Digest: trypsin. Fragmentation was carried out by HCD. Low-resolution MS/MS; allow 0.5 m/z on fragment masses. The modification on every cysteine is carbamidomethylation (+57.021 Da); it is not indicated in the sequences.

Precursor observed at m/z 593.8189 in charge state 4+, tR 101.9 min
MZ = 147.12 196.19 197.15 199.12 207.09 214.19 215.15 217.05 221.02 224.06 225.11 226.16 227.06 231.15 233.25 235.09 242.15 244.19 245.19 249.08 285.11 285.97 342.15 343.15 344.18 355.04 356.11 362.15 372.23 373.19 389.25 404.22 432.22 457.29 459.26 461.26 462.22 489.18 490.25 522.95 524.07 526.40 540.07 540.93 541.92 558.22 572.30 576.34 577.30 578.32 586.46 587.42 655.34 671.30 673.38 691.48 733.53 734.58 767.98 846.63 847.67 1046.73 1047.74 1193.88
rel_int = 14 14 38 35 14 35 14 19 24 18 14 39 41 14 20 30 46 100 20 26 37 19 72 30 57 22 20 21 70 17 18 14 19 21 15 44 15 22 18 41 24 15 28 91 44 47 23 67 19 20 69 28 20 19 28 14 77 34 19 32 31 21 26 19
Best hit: QLFSGGTFPEDFSILFTIKPK
Match confidence: 0.99
Could also be: none close
PTMs: none
Calculated mass: 2371.2464 Da
Precursor error: +0.0 ppm
Observed mass: 2371.246 Da
Interpreted peaks: 147.12 = y1 +K, 244.19 = y2 +P, 372.23 = y3 +K, 586.46 = y5 +TI, 733.53 = y6 +F, 846.63 = y7 +L, 1046.73 = y9 +SI, 1193.88 = y10 +F, 767.98 = y13(2+) +PED, 242.15 = b2 +QL, 389.25 = b3 +F, 691.48 = b7, 226.16 = y2-H2O, 459.26 = b4-NH3, 572.30 = b6-H2O, 673.38 = b7-H2O, 214.19 = a2, 373.19 = y3 13C, 587.42 = y5 13C, 734.58 = y6 13C